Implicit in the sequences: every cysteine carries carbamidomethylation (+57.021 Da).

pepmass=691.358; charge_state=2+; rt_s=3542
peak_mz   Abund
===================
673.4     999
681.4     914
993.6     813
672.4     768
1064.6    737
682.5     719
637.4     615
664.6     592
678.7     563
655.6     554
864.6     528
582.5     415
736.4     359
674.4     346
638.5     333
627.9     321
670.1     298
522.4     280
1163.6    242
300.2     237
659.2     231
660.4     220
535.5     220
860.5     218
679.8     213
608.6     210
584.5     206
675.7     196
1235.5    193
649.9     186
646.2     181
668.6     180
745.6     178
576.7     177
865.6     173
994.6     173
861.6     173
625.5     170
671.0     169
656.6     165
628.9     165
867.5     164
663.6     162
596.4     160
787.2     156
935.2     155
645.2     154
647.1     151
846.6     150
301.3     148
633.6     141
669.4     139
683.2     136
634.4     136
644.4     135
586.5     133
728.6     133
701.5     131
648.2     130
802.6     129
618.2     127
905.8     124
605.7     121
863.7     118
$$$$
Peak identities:
300.2	b3-H2O
522.4	y4
582.5	y10^2
637.4	y5
638.5	y5 iso1
646.2	b6
736.4	y6
860.5	b8
864.6	y7
865.6	y7 iso1
993.6	y8
994.6	y8 iso1
1064.6	y9
1163.6	y10
1235.5	b11
Proposed peptide: MSVAEQVDYVIK (prob. 99%)
PTMs: none
Chemical formula: C61H100N14O20S
Protein's organism: Mus musculus
Neutral mass: 1380.701 Da

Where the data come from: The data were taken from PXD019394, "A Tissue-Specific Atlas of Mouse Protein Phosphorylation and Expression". Sample: Mus musculus. Sample conditions: run type: fraction series; material: brain; extract: whole proteome, in-gel tryptic digest; fraction: 1. The proteins had been digested by trypsin. These are CID spectra acquired on LTQ Orbitrap. Expect fragment mass errors of up to 0.5 m/z.